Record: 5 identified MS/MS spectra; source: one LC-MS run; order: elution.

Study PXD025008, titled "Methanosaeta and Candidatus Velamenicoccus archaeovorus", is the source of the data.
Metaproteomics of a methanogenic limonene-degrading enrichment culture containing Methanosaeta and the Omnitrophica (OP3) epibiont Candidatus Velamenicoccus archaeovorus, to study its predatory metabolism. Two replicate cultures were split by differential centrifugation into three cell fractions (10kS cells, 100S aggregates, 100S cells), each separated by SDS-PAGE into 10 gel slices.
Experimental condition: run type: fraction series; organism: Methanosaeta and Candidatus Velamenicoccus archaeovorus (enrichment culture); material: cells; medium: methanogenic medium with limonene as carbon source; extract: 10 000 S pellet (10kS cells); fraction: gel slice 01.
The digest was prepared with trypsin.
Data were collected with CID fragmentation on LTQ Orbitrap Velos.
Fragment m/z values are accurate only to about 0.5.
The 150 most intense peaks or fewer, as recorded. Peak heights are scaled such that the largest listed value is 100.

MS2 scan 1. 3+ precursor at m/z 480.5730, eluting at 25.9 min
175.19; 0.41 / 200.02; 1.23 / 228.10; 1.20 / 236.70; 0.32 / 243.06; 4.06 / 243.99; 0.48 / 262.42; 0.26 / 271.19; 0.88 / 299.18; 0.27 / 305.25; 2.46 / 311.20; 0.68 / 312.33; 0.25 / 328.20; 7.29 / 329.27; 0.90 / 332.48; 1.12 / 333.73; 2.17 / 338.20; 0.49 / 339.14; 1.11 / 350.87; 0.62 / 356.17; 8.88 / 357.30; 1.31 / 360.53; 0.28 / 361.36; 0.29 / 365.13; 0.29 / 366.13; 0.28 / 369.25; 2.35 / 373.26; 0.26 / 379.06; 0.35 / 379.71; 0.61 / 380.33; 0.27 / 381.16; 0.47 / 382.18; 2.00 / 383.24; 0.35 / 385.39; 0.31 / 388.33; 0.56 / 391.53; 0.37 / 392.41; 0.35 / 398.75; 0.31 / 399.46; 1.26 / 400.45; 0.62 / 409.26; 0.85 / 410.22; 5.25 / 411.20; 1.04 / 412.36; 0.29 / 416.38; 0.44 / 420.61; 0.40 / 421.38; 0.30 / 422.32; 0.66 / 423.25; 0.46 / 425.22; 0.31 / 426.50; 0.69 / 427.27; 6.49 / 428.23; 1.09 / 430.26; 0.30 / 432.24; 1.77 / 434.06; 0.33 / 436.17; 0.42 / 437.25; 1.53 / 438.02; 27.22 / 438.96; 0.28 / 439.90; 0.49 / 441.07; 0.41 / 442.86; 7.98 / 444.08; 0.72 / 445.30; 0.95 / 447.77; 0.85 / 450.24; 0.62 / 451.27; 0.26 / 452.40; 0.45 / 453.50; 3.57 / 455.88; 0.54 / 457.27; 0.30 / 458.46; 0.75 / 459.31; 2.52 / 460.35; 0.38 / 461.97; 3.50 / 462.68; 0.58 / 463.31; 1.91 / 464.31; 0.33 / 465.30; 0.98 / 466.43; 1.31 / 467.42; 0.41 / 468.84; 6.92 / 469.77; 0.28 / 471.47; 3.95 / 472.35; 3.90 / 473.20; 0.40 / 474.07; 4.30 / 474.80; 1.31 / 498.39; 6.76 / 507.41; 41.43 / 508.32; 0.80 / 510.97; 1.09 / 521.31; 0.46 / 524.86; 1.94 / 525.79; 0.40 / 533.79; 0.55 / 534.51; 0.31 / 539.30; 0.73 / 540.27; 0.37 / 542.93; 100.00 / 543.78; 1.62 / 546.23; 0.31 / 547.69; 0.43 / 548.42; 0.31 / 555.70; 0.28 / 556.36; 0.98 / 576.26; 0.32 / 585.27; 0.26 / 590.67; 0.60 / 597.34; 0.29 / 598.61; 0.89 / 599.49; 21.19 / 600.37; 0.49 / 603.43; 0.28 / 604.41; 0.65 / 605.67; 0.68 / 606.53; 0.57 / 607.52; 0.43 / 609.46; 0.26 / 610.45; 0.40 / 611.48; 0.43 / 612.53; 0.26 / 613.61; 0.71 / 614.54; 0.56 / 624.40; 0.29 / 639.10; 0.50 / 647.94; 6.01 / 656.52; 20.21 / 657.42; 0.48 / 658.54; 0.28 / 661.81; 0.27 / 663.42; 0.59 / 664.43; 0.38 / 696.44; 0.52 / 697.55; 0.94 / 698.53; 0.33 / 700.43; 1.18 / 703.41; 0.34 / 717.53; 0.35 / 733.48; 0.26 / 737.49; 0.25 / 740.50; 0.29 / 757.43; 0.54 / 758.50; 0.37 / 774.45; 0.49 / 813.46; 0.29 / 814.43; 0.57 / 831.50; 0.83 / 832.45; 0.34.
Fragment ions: {"243.06": "b(3)", "305.25": "y(5) 2+", "328.20": "a(4)", "333.73": "y(6) 2+", "356.17": "b(4)", "357.30": "b(4) 13C", "369.25": "y(7) 2+", "410.22": "b(5)-NH3", "411.20": "b(5)-NH3 13C", "427.27": "b(5)", "428.23": "b(5) 13C", "438.02": "y(12) 3+", "442.86": "y(8) 2+", "498.39": "y(9)-H2O 2+", "507.41": "y(9) 2+", "542.93": "y(10) 2+", "599.49": "y(11) 2+", "656.52": "y(12) 2+"}
Peptide: GANLAEM[Oxidation]AGHPSLR
How sure: secure
Competing matches: none
Modified residues: oxidation on M7
Precursor mass error: -1.1 ppm
Backbone bonds with an ion: 8 of 13

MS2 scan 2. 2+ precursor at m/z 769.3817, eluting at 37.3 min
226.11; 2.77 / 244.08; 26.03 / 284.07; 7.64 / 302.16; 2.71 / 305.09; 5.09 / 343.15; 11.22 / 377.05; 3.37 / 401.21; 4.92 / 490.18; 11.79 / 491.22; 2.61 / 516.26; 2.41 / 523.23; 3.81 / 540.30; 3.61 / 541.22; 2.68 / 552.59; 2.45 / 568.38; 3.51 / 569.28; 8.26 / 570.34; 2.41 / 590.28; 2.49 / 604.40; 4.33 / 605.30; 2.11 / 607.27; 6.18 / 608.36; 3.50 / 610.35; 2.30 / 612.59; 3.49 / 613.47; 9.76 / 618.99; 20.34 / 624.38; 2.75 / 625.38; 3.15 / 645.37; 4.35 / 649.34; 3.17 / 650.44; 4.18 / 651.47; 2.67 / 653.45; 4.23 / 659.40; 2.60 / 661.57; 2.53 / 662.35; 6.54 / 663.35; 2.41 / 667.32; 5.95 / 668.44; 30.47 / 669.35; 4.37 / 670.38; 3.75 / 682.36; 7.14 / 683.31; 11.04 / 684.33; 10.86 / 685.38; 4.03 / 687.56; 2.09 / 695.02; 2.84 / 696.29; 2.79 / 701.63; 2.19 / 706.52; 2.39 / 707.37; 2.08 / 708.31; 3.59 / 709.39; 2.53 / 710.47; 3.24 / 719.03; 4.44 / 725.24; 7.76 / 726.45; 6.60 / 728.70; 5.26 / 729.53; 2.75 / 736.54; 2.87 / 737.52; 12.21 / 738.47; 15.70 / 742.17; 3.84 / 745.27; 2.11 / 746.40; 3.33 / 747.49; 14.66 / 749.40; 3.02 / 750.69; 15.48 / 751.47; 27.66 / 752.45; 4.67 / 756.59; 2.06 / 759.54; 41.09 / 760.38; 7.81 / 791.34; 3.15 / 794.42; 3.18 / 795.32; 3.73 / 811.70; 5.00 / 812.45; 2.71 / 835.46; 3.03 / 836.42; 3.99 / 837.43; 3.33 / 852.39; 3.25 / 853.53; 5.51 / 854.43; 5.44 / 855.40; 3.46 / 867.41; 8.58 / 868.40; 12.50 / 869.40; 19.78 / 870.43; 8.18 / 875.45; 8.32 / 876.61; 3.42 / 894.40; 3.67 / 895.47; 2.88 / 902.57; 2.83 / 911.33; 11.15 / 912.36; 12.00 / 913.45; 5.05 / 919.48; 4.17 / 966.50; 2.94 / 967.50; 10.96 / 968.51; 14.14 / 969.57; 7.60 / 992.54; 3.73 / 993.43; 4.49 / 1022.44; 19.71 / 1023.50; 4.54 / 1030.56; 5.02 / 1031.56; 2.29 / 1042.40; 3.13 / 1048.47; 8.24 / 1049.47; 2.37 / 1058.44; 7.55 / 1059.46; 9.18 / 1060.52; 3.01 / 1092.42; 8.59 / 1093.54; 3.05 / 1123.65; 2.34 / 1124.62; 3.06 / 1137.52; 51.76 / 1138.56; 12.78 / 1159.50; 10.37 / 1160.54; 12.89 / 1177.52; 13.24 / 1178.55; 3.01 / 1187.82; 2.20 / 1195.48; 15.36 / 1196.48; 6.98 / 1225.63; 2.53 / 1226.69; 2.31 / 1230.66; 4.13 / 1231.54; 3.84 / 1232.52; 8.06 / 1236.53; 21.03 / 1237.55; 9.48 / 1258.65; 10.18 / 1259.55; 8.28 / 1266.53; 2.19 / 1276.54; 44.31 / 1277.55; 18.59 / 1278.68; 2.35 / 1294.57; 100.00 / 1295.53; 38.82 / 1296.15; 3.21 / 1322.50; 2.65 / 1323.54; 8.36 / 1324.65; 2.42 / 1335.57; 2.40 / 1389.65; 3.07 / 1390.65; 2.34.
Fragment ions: {"226.11": "y(2)-H2O", "244.08": "y(2)", "284.07": "b(3)-H2O", "302.16": "b(3)", "343.15": "y(3)", "401.21": "b(4)", "490.18": "y(4)", "491.22": "y(4) 13C", "516.26": "b(5)", "569.28": "y(9) 2+", "618.99": "y(10) 2+", "668.44": "y(11) 2+", "747.49": "y(6)", "791.34": "b(7)", "875.45": "y(7)", "876.61": "y(7) 13C", "1022.44": "y(8)", "1023.50": "y(8) 13C", "1048.47": "b(9)", "1049.47": "b(9) 13C", "1137.52": "y(9)", "1138.56": "y(9) 13C", "1177.52": "b(10)-H2O", "1195.48": "b(10)", "1196.48": "b(10) 13C", "1236.53": "y(10)", "1237.55": "y(10) 13C", "1276.54": "b(11)-H2O", "1294.57": "b(11)", "1295.53": "b(11) 13C", "1335.57": "y(11)"}
Peptide: TTVVDM[Oxidation]QQEFVPK
How sure: secure
Competing matches: none
Modified residues: oxidation on M6
Precursor mass error: -0.4 ppm
Backbone bonds with an ion: 9 of 12

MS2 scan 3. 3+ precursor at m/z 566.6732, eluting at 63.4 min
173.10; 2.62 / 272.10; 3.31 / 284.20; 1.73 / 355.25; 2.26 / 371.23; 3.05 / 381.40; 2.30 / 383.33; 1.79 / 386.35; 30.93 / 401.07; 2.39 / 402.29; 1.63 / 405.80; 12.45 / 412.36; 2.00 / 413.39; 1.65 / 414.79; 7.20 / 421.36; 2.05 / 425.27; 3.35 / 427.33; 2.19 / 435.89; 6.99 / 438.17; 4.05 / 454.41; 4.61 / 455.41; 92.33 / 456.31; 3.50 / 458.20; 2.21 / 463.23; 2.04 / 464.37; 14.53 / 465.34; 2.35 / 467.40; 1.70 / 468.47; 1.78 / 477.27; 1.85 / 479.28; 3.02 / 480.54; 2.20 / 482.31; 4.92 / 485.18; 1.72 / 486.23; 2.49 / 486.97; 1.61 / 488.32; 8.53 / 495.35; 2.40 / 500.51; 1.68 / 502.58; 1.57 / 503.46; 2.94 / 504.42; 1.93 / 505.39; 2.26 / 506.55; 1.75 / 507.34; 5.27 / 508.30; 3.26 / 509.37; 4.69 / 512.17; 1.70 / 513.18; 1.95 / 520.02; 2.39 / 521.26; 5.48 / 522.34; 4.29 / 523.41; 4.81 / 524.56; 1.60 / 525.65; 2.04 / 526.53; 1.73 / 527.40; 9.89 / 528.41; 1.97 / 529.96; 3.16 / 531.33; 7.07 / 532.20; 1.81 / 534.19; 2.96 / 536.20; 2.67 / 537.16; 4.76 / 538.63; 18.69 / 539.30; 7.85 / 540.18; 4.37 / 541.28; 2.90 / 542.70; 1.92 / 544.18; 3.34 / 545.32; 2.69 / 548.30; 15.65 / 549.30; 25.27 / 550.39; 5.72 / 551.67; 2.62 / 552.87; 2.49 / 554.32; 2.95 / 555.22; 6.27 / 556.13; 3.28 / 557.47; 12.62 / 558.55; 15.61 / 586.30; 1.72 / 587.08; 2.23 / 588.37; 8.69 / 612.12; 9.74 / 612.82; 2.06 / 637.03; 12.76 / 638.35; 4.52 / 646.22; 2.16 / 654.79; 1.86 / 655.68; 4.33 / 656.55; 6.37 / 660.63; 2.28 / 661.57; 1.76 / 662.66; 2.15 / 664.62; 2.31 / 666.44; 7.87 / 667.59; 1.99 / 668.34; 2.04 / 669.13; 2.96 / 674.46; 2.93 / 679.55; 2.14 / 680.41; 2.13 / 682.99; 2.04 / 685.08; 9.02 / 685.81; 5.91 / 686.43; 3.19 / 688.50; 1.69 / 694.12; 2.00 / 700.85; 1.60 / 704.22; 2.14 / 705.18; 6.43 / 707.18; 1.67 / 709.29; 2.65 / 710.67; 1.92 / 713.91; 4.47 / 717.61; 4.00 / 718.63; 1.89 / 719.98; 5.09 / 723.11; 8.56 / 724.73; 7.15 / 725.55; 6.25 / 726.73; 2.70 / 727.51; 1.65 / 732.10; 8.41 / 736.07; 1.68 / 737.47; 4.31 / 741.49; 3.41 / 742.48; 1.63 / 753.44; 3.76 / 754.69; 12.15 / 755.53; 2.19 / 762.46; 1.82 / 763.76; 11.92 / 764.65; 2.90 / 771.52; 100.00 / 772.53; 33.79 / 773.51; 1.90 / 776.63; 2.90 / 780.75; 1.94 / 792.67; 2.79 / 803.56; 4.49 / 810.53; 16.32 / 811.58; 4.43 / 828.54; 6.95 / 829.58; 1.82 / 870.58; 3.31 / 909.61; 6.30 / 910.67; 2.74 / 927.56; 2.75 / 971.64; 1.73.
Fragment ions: {"173.10": "b(2)", "272.10": "b(3)", "371.23": "b(4)", "386.35": "y(7) 2+", "405.80": "b(9)-H2O 2+", "455.41": "b(10)-H2O 2+", "464.37": "b(10) 2+", "527.40": "b(6)", "528.41": "b(6) 13C", "674.46": "y(6)", "754.69": "y(15)-H2O 2+", "763.76": "y(15) 2+", "771.52": "y(7)", "772.53": "y(7) 13C", "810.53": "b(9)-H2O", "811.58": "b(9)-H2O 13C", "828.54": "b(9)", "829.58": "b(9) 13C", "870.58": "y(8)", "927.56": "b(10)"}
Peptide: TAVVGVSLTVPTVDVIK
How sure: secure
Competing matches: none
Modified residues: none
Precursor mass error: +0.2 ppm
Backbone bonds with an ion: 7 of 16

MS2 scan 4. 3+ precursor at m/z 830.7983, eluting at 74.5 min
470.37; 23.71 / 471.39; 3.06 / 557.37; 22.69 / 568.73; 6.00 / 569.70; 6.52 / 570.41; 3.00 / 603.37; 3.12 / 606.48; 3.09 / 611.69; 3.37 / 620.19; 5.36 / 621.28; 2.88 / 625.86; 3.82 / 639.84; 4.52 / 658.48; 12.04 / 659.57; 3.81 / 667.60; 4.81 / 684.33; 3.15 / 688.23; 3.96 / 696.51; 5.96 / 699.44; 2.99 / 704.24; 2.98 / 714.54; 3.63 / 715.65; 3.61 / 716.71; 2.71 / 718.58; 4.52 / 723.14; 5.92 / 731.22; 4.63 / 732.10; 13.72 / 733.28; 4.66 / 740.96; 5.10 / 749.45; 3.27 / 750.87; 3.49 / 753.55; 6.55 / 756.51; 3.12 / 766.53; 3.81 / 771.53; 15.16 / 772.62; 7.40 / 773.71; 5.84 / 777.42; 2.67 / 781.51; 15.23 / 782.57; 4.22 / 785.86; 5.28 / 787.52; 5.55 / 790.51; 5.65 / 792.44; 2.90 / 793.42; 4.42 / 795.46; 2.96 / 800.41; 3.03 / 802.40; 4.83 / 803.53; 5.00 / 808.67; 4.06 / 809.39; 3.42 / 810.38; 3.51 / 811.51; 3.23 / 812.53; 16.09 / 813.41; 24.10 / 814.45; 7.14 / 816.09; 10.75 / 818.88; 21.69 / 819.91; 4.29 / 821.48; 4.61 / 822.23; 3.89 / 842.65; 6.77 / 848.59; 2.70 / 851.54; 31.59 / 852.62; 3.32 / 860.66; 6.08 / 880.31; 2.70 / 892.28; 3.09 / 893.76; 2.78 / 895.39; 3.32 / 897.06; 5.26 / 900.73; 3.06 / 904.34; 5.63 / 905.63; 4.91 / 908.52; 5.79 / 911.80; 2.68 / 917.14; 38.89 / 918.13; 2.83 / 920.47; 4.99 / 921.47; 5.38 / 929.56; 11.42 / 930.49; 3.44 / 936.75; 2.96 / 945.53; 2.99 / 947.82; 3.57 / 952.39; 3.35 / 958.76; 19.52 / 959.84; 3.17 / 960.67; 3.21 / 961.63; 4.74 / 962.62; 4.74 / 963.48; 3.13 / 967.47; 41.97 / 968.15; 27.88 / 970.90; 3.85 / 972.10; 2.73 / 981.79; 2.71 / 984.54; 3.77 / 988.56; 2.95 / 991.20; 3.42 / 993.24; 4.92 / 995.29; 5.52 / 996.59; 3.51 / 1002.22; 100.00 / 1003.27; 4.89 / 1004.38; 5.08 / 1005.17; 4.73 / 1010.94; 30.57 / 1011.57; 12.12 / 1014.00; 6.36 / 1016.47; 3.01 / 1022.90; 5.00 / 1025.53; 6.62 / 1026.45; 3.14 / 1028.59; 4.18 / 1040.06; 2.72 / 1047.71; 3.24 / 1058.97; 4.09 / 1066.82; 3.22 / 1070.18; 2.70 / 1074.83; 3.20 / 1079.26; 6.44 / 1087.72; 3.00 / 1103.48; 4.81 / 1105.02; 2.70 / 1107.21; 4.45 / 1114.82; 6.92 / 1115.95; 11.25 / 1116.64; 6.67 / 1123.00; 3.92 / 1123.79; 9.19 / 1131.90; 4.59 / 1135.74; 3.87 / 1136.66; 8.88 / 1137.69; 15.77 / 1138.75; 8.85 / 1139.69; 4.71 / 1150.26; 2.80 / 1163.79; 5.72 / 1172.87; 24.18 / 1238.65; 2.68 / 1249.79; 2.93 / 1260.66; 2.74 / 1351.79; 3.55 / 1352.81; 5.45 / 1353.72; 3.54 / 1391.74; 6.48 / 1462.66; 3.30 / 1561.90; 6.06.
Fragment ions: {"470.37": "y(4)", "471.39": "y(4) 13C", "557.37": "y(5)", "658.48": "y(6)", "659.57": "y(6) 13C", "732.10": "b(15) 2+", "749.45": "b(7)", "771.53": "y(7)", "772.62": "y(7) 13C", "781.51": "b(16) 2+", "816.09": "b(17)-H2O 2+", "842.65": "y(8)", "851.54": "b(18)-H2O 2+", "917.14": "b(19) 2+", "929.56": "y(9)", "930.49": "y(9) 13C", "958.76": "b(20)-H2O 2+", "967.47": "b(20) 2+", "1002.22": "b(21)-H2O 2+", "1010.94": "b(21) 2+", "1028.59": "y(10)", "1115.95": "b(23) 2+", "1172.87": "b(24) 2+", "1391.74": "b(14)", "1561.90": "b(16)"}
Peptide: YAVLTNSGSSANLLAVSALTSPLLK
How sure: probable
Competing matches: none
Modified residues: none
Precursor mass error: -0.4 ppm
Backbone bonds with an ion: 11 of 24

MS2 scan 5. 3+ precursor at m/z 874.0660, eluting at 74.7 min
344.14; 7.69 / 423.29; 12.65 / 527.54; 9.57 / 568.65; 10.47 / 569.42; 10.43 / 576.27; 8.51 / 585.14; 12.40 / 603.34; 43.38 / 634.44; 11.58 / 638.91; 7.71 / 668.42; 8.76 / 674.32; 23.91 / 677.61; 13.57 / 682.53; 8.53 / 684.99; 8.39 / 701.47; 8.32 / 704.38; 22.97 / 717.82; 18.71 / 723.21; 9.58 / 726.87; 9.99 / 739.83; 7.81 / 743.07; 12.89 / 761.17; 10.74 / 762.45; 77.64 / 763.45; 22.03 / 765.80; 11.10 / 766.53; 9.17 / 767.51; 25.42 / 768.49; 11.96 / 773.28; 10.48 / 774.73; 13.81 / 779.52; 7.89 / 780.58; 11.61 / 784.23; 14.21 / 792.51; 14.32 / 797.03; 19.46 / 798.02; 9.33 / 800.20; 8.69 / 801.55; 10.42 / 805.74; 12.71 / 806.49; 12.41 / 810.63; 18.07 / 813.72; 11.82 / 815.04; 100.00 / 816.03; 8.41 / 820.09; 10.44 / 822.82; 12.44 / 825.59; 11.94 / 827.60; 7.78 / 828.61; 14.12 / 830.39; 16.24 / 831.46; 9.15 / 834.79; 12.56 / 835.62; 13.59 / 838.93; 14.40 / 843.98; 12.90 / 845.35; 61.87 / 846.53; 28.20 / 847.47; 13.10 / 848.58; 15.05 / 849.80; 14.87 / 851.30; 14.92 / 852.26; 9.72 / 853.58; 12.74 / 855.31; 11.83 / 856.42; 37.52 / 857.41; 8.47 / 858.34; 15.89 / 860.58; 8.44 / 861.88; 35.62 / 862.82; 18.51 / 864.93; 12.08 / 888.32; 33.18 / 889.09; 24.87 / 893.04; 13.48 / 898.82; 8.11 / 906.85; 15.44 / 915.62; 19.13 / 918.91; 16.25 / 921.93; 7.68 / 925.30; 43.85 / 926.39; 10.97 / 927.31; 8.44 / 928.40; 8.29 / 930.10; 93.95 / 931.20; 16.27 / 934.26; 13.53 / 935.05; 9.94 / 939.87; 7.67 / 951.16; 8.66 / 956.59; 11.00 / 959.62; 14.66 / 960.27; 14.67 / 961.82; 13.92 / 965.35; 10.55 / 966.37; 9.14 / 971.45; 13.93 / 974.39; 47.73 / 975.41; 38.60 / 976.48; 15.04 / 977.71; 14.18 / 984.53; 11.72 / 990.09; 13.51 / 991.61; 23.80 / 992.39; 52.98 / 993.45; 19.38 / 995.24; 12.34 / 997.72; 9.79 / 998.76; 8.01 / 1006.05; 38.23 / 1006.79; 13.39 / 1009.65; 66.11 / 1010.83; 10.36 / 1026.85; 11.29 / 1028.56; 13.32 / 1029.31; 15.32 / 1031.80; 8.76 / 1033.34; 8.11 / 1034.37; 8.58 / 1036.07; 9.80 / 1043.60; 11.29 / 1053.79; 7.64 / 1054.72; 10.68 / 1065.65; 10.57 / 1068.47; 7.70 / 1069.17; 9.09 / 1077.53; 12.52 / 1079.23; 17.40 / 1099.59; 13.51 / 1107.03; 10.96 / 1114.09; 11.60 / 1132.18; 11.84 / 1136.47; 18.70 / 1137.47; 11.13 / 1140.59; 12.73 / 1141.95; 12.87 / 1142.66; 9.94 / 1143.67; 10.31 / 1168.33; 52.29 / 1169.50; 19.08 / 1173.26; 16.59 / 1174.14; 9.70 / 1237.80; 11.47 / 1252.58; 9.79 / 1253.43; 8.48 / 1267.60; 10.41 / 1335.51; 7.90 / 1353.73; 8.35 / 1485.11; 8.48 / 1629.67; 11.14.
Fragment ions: {"423.29": "y(3)", "634.44": "y(10) 2+", "684.99": "y(11) 2+", "726.87": "b(12) 2+", "762.45": "y(6)", "763.45": "y(6) 13C", "766.53": "y(12) 2+", "815.04": "y(13) 2+", "845.35": "b(7)", "846.53": "b(7) 13C", "848.58": "b(14) 2+", "888.32": "y(14) 2+", "925.30": "y(7)", "926.39": "y(7) 13C", "930.10": "b(15) 2+", "974.39": "b(8)-H2O", "992.39": "b(8)", "993.45": "b(8) 13C", "1043.60": "y(16) 2+", "1053.79": "y(8)", "1168.33": "y(9)", "1169.50": "y(9) 13C", "1173.26": "b(19) 2+", "1252.58": "b(10)", "1253.43": "b(10) 13C", "1267.60": "y(10)", "1335.51": "b(11)-H2O"}
Peptide: FGSNEYFFPYTVDQYPLEFEK
How sure: probable
Competing matches: none
Modified residues: none
Precursor mass error: -3.2 ppm
Backbone bonds with an ion: 12 of 20